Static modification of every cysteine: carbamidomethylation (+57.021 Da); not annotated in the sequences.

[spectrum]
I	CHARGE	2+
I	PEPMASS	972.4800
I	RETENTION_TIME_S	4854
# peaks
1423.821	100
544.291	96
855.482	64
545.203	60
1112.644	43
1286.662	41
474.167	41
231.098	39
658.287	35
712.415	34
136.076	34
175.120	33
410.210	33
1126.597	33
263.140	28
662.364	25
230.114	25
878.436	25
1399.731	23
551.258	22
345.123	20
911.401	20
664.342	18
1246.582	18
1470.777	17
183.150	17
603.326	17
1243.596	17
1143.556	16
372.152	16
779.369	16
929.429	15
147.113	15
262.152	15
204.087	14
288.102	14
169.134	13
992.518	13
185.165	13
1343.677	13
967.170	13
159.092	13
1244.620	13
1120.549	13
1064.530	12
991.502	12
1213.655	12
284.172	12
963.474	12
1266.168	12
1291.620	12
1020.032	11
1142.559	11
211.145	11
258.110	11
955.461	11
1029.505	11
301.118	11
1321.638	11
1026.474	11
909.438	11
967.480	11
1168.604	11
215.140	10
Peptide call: [Acetyl]-MNGEAICSALPTIPYHK
Reliability: 99%
Other possibilities: n/a
Elemental formula: C85H134N22O26S2
Theoretical neutral mass: 1942.9281 Da
Precursor mass error: +8.9 ppm
Intensity explained: 31%
Bond coverage: 8 of 16
From protein: Receptor-interacting serine/threonine-protein kinase 2 (RIPK2, O43353)
Measured neutral mass: 1942.945 Da
Peak assignments: {"136.076": "immonium Y", "147.113": "y(1)", "258.110": "int. GEA", "284.172": "y(2)", "288.102": "b(2)", "345.123": "b(3)", "372.152": "int. NGEA", "474.167": "b(4)", "544.291": "y(4)", "545.203": "b(5)", "658.287": "b(6)", "963.474": "parent-H2O++", "1286.662": "y(11)", "1399.731": "y(12)", "1470.777": "y(13)"}

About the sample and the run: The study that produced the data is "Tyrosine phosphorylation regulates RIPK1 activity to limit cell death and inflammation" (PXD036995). This sample is of Homo sapiens origin. The study asks how tyrosine phosphorylation of RIPK1 regulates TNF-induced cell death and inflammation. For the proteomics part, Flag-tagged human RIPK1 was overexpressed in HEK293T cells and immunoprecipitated to identify associated proteins, including candidate kinases, by LC-MS/MS of excised gel bands. Sample conditions: strain: HEK293T; material: cells; genotype: overexpression of Flag-tagged human RIPK1; treatment: anti-Flag pull-down of Flag-RIPK1; extract: anti-Flag immunoprecipitate, in-gel tryptic digest. Protein digestion was performed with trypsin. Setup: Orbitrap Fusion, HCD.